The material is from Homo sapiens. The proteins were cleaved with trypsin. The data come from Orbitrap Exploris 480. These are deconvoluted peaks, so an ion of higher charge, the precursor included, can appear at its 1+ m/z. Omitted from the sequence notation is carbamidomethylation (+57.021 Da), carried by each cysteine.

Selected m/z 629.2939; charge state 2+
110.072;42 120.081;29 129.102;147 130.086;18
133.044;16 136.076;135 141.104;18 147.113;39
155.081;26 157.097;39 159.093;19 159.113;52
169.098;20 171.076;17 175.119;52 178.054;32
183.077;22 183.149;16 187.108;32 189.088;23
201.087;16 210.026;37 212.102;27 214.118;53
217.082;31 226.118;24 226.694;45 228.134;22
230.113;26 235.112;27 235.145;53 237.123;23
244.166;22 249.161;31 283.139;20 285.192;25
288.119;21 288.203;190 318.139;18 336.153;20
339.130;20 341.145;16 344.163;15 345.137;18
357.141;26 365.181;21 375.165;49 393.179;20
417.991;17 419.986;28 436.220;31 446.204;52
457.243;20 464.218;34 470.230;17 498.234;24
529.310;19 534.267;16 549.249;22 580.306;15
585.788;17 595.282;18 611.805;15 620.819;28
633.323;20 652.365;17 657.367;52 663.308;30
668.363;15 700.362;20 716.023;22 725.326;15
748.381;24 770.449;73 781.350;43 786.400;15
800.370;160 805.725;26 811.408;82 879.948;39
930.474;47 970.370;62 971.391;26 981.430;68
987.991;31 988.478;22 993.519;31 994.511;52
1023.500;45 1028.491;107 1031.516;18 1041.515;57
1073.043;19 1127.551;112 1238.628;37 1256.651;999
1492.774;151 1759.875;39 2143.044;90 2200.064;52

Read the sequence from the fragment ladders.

The precursor appears at m/z 629.2939 with charge 2+; its neutral mass is 1256.573 Da.

Here is the y series, read from the C-terminus and starting from water plus a proton (19.018):
y1 175.119: +156.101 = R
y2 288.203: +113.084 = L/I
y4 534.267: +246.064 = possibly D + M
y5 663.308: +129.041 = E
y6 800.370: +137.062 = H
y(n) 1041.515: +241.145 = possibly L/I + Q
Step from the last y ion to MH+: 216.07 = possibly D + T, or E + S

For the b series, read from the N-terminus and start from a proton (1.007):
b2 217.082: +216.075 = possibly D + T, or E + S
b3 288.119: +71.037 = A
b4 345.137: +57.018 = G
b6 595.282: +250.145 = possibly H + L/I

From b 345.137, y 800.370 and the neutral mass: 113.08 = L/I

What the steps support is <gap 216.075>AGLHE<gap 246.064>LR; they leave the rest open. Read L as L or I.

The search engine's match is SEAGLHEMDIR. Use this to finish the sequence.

216.075 Da is SE, whose residues add up to 216.075.
246.064 Da is MD, whose residues add up to 246.067.
Peptide mass: 1256.582 Da (calculated).

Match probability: 90%
Marked peaks:
288.203 y2
800.370 y6
1041.515 y9
175.119 y1
1023.500 y9-H2O
110.072 imm(H)
217.082 b2
663.308 y5
189.088 a2
288.119 b3
595.282 b6
345.137 b4
585.788 y10 2+
534.267 y4